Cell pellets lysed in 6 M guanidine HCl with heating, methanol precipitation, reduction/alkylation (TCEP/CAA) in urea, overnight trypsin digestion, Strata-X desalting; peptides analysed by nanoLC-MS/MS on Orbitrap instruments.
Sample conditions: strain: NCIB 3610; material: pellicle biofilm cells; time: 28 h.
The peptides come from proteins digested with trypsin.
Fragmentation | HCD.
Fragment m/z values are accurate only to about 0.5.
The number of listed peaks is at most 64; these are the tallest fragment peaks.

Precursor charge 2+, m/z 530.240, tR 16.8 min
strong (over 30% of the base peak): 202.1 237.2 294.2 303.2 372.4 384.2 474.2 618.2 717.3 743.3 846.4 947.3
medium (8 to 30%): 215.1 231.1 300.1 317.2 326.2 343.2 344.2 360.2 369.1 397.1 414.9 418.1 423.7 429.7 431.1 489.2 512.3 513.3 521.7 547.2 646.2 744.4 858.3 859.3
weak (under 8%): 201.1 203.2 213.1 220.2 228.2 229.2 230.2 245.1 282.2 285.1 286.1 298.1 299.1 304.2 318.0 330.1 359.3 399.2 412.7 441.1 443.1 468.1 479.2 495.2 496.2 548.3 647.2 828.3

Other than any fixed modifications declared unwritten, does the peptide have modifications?
No, there is none to report.

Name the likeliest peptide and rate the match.
SNDPVEDQR
Confidence in the match: confident, 99%

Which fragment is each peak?
303.2 [y(2)], 418.1 [y(3)], 547.2 [y(4)], 646.2 [y(5)], 743.3 [y(6)], 372.4 [y(6)++], 858.3 [y(7)], 429.7 [y(7)++], 202.1 [b(2)], 317.2 [b(3)], 285.1 [y(2)-H2O], 286.1 [y(2)-NH3], 299.1 [b(3)-H2O], 300.1 [b(3)-NH3], 397.1 [b(4)-NH3], 495.2 [b(5)-H2O], 548.3 [y(4) isotope], 647.2 [y(5) isotope], 744.4 [y(6) isotope], 859.3 [y(7) isotope]

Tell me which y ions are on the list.
y2, y3, y4, y5, y6 and y7.

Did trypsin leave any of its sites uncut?
There are none.

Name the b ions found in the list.
b2 and b3.

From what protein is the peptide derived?
Isochorismate synthase DhbC (dhbC, P45744), residues 223 to 231.